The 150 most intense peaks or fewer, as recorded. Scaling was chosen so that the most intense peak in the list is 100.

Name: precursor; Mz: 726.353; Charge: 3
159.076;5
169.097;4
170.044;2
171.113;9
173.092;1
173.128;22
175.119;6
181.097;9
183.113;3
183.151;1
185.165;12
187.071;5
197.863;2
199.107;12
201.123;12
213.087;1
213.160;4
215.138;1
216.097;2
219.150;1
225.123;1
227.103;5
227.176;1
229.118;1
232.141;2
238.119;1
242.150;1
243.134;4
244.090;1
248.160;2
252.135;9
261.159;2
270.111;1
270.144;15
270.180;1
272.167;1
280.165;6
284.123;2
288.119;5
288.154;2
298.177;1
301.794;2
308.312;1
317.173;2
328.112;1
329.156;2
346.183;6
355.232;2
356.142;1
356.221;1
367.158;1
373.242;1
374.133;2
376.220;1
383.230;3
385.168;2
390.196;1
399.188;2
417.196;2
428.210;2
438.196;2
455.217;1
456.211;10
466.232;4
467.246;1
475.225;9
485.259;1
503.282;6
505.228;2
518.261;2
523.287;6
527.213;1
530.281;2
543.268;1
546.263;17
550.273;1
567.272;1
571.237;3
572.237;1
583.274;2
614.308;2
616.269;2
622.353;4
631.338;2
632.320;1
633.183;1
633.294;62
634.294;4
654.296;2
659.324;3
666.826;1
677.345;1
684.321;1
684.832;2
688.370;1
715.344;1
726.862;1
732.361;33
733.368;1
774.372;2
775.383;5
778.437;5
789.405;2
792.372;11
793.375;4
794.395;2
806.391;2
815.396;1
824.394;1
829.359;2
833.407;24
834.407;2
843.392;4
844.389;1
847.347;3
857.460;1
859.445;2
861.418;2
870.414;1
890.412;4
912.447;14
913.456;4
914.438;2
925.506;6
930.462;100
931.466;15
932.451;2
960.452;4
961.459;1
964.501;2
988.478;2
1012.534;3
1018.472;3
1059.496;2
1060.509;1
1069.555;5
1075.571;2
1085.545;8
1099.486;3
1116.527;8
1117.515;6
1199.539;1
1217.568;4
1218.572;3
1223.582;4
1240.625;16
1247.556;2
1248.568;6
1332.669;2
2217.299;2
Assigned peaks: 175.12 (y1), 232.14 (y2), 346.18 (y3), 475.23 (y4), 238.12 (y4++), 546.26 (y5), 633.29 (y6), 732.36 (y7), 833.41 (y8), 930.46 (y9), 1059.50 (y10), 1116.53 (y11), 1217.57 (y12), 824.39 (y16++), 201.12 (b2), 288.15 (b3), 530.28 (b5), 677.35 (b6), 792.37 (b7), 960.45 (b9), 329.16 (y3-NH3), 616.27 (y6-NH3), 715.34 (y7-NH3), 815.40 (y8-H2O), 912.45 (y9-H2O), 1099.49 (y11-NH3), 684.32 (y14-H2O++), 183.11 (b2-H2O), 270.14 (b3-H2O), 383.23 (b4-H2O), 774.37 (b7-H2O), 173.13 (a2), 159.08 (internal TG), 169.10 (internal PA), 171.11 (internal PT-CO), 173.09 (internal AT), 181.10 (internal PT-H2O), 187.07 (internal GE), 199.11 (internal PT), 213.09 (internal DP), 215.14 (internal IQ[Deamidated]-CO), 216.10 (internal EN-CO), 227.10 (internal EP), 243.13 (internal IQ[Deamidated]), 244.09 (internal EN), 280.17 (internal PTV-H2O), 284.12 (internal DPA), 288.12 (internal TGE), 298.18 (internal PTV), 385.17 (internal DPAT), 417.20 (internal SSIQ[Deamidated]), 456.21 (internal PATGE), 505.23 (internal IQ[Deamidated]FD), 634.29 (y6 iso1), 733.37 (y7 iso1), 793.38 (b7 iso1), 834.41 (y8 iso1), 913.46 (y9-H2O iso1), 931.47 (y9 iso1), 961.46 (b9 iso1), 1218.57 (y12 iso1)
Hits:
1) LSSIQ[Deamidated]FDPATGEPTVSAENGR 98%
Elemental formula: C92H145N25O36 | Share of listed intensity explained: 69% | Cleavages seen: 17 of 20 | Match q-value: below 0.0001 | Protein: Pyrroloquinoline quinone-dependent pyranose dehydrogenase beta-propeller domain-containing protein (SMACR_09305, A0A8S8ZWW0) | Residues: 368-388 | Order taken from the database: L1-S2, I4-Q5, P8-A9

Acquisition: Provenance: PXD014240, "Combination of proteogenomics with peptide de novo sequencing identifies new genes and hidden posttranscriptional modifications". The sample comes from Sordaria macrospora. Peptides were produced with trypsin as the protease.